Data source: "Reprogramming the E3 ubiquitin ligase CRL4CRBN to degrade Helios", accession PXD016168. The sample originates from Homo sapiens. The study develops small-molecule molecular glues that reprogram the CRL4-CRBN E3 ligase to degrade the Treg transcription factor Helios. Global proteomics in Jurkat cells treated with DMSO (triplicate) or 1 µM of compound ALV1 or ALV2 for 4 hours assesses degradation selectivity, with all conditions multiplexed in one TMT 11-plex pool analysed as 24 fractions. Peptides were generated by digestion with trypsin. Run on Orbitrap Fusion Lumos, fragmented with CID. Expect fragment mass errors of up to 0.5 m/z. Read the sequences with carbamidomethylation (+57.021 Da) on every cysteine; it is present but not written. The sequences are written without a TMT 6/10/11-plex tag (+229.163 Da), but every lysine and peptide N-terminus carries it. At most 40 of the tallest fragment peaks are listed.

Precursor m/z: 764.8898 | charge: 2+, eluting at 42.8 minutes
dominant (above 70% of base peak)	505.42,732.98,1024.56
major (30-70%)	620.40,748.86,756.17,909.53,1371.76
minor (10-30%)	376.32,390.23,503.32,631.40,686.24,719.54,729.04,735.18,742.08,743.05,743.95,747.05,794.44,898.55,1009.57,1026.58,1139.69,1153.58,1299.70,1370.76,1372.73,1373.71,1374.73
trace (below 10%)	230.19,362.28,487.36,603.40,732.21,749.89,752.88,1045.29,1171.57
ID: CLQYDDEK [99%]
PTMs: only the fixed ones | Elemental formula: C60[13C]8H107N13[15N]2O22S | Precursor error: +0.4 ppm | Backbone bonds with an ion: 7 of 7 | From protein: F-box/WD repeat-containing protein 11 (FBXW11, Q9UKB1) | Observed mass: 1527.765 Da | Peptide ends: one end was not made by the enzyme
Identified fragments: a1 at 362.28, y1 at 376.32, b1 at 390.23, y2-18 at 487.36, b2 at 503.32, y2 at 505.42, y3 at 620.40, b3 at 631.40, prec-18(2+) at 756.17, b4 at 794.44, y5 at 898.55, b5 at 909.53, y6-17 at 1009.57, b6 at 1024.56, y6 at 1026.58, y7 at 1139.69, b7 at 1153.58